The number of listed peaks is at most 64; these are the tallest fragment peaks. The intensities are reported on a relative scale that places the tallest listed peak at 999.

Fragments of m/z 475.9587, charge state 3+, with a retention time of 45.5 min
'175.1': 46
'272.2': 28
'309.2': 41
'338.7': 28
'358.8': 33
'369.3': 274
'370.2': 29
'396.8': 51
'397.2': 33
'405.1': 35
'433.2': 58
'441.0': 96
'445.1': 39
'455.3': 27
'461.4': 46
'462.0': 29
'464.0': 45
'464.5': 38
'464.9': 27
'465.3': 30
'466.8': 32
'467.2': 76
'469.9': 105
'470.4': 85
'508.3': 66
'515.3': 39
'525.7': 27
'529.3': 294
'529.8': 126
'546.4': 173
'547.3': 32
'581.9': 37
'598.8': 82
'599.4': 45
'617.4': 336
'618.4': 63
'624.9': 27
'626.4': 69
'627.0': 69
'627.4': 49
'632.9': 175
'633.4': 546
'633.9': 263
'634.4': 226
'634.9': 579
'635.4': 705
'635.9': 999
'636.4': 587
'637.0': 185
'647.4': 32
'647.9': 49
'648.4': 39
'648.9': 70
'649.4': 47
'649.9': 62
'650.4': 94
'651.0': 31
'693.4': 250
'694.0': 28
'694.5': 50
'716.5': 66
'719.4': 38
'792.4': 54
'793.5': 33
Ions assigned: y1 +R = 175.1; y2 +P = 272.2; y3 +P = 369.3; y8 2+ = 441.0; b2 +[+304.2071]-AG = 433.2; b3 +L = 546.4; b4 +A = 617.4; b5 +V = 716.5; b8 2+ +GQR = 529.3; y6-NH3 = 693.4; b4-H2O = 599.4; prec-H2O 3+ = 469.9; y3 isotope = 370.2; b3 isotope = 547.3; b4 isotope = 618.4
First choice: [+304.2071]-AGLAVGQRPPR
Reliability: very strong, 99%
Close rivals: none
Modified residues: a TMTpro tag on the N-terminus; Elemental formula: C56[13C]7H109N19[15N]2O16; Intensity explained: 23%; Cleavages seen: 7 of 10; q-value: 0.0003; Precursor neutral mass: 1424.854 Da; Stretches of unproven order: A1-G2, G6-R8

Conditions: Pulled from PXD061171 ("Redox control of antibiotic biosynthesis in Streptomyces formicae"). The sample derives from Streptomyces formicae. Sample details: material: whole-cell biomass; medium: SFM agar; time: 5 days growth. Peptides were generated by digestion with trypsin. These are CID spectra acquired on Orbitrap Eclipse. Fragment tolerance: 0.5 m/z.